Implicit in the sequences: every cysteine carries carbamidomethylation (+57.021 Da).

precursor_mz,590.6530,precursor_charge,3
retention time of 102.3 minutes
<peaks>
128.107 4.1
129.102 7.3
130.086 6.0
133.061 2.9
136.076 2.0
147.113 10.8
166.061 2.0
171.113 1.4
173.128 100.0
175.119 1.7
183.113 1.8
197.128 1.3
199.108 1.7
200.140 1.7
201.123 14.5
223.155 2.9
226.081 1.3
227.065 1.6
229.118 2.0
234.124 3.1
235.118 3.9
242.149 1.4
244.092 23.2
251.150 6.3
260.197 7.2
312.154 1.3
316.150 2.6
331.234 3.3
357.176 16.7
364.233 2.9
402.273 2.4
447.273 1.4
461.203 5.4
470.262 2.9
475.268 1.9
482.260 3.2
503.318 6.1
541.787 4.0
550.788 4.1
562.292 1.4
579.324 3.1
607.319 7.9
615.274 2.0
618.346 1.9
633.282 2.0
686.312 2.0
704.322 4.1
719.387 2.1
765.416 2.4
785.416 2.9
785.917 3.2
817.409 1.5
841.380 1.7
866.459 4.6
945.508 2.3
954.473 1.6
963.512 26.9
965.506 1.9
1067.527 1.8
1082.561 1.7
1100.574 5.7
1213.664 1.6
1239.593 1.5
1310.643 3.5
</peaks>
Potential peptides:
1) SLDQLLHPTFDTAALK (confidence 0.99)
Chemical formula: C80H128N20O25
Precursor error: +0.7 ppm
Stretches of unproven order: S1-L2, Q4-L5
Ion assignments: y1-H2O+ 129.102 | y1-NH3+ 130.086 | y1+ 147.113 | int. PT-CO 171.113 | a2+ 173.128 | b2-H2O+ 183.113 | int. PT 199.108 | b2+ 201.123 | int. LH-CO 223.155 | int. LD 229.118 | int. HP 235.118 | int. QL 242.149 | int. DQ 244.092 | int. LH 251.150 | y2+ 260.197 | b3+ 316.150 | y3+ 331.234 | int. LDQ 357.176 | int. LLH 364.233 | y4+ 402.273 | int. PTFD 461.203 | int. LDQL 470.262 | y9++ 482.260 | y5+ 503.318 | y10-H2O++ 541.787 | y10++ 550.788 | y6+ 618.346 | y13-NH3++ 719.387 | y7+ 765.416 | y14++ 785.416 | y14++ M+1 785.917 | y8+ 866.459 | y9-H2O+ 945.508 | y9+ 963.512 | y10-H2O+ 1082.561 | y10+ 1100.574 | y11+ 1213.664

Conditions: Sample conditions: organism: human gut metagenome; material: feces. The protease used was trypsin. Note that the instrument was Q Exactive HF.